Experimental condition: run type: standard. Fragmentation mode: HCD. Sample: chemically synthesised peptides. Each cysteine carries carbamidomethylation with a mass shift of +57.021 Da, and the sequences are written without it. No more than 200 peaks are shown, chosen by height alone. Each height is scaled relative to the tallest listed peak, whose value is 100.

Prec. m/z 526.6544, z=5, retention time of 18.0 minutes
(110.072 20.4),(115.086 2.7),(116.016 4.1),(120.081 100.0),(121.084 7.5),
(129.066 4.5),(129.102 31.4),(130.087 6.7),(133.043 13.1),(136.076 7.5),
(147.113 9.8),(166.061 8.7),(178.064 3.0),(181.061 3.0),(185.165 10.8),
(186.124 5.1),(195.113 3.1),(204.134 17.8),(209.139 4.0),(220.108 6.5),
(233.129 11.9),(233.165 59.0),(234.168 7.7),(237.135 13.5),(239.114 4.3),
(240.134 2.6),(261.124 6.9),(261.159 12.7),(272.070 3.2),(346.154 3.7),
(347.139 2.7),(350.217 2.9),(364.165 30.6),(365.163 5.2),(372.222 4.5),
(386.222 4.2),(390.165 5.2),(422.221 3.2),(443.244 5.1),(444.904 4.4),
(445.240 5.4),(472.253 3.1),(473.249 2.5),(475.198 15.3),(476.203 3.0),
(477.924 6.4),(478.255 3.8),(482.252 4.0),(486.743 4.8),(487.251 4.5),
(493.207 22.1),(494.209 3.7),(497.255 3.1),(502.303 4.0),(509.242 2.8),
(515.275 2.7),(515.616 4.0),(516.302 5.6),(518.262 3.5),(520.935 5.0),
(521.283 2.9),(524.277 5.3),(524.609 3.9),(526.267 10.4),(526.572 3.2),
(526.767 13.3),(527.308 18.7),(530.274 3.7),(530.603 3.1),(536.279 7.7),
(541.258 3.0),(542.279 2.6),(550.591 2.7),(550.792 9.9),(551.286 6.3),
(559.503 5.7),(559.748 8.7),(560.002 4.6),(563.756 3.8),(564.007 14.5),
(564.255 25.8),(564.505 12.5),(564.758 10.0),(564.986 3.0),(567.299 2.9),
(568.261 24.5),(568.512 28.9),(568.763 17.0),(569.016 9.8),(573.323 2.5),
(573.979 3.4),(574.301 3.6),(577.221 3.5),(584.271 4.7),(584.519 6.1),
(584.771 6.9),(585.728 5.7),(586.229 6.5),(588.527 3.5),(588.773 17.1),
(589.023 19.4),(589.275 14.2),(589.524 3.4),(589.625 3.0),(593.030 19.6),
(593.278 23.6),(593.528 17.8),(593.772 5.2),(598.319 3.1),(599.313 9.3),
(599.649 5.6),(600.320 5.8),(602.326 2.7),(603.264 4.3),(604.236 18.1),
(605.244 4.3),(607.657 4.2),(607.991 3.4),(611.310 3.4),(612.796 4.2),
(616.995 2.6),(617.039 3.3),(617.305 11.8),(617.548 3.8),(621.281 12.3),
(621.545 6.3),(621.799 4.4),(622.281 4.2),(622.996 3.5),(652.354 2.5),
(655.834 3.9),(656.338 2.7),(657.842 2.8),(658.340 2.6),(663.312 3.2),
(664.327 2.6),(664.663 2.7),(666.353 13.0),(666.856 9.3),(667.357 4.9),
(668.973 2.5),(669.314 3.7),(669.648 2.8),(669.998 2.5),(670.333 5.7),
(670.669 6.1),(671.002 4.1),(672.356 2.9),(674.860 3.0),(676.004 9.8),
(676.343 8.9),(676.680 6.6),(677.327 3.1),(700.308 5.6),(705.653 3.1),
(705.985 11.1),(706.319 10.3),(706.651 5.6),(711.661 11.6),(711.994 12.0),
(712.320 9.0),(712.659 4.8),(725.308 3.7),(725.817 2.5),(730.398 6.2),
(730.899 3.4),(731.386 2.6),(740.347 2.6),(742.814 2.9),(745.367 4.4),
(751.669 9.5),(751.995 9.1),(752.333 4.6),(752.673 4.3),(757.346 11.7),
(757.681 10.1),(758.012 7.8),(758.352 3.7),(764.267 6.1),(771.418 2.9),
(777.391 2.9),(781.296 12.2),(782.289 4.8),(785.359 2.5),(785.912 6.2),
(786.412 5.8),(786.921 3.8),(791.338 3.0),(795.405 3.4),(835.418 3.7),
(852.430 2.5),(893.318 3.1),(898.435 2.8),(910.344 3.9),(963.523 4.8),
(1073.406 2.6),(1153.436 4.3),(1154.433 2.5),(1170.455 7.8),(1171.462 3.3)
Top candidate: FIVHQRIHNGEKPYECQECGK
Confidence: 0.99
Modifications: only the fixed ones
Monoisotopic mass: 2628.2326 Da
Matched intensity: 43%
Cleavages seen: 16 of 20
Observed mass: 2628.236 Da
Stretches of unproven order: F1-I2, R6-H8, G10-E11
Annotation: 110.07 [imm(H)] | 120.08 [imm(F)] | 121.08 [imm(F) M+1] | 129.10 [y1-H2O] | 130.09 [y1-NH3] | 133.04 [imm(C(cam))] | 136.08 [imm(Y)] | 147.11 [y1] | 186.12 [y2-H2O] | 204.13 [y2] | 209.14 [int(VH-CO)] | 233.13 [int(PY-CO)] | 233.17 [a2] | 234.17 [a2 M+1] | 237.14 [int(VH)] | 261.12 [int(PY)] | 261.16 [b2] | 346.15 [y3-H2O] | 347.14 [y3-NH3] | 350.22 [int(IVH)] | 364.17 [y3] | 390.17 [int(PYE)] | 475.20 [y4-H2O] | 476.20 [y4-H2O M+1] | 493.21 [y4] | 494.21 [y4 M+1] | 516.30 [b8^2+] | 518.26 [int(EKPY)] | 573.32 [b9^2+] | 573.98 [b14^3+] | 577.22 [y9-NH3^2+] | 585.73 [y9^2+] | 586.23 [y9^2+ M+1] | 604.24 [y5-NH3] | 605.24 [y5-NH3 M+1] | 617.00 [b15^3+] | 657.84 [b11-NH3^2+] | 658.34 [b11-NH3^2+ M+1] | 666.35 [b11^2+] | 666.86 [b11^2+ M+1] | 667.36 [b11^2+ M+2] | 668.97 [y16^3+] | 670.33 [b16^3+] | 670.67 [b16^3+ M+1] | 671.00 [b16^3+ M+2] | 711.66 [y17^3+] | 711.99 [y17^3+ M+1] | 730.40 [b12^2+] | 730.90 [b12^2+ M+1] | 742.81 [y12^2+] | 757.35 [y18^3+] | 757.68 [y18^3+ M+1] | 758.01 [y18^3+ M+2] | 758.35 [y18^3+ M+3] | 764.27 [y6-NH3] | 781.30 [y6] | 893.32 [y7-NH3] | 910.34 [y7] | 1073.41 [y8] | 1153.44 [y9-NH3] | 1154.43 [y9-NH3 M+1] | 1170.46 [y9] | 1171.46 [y9 M+1]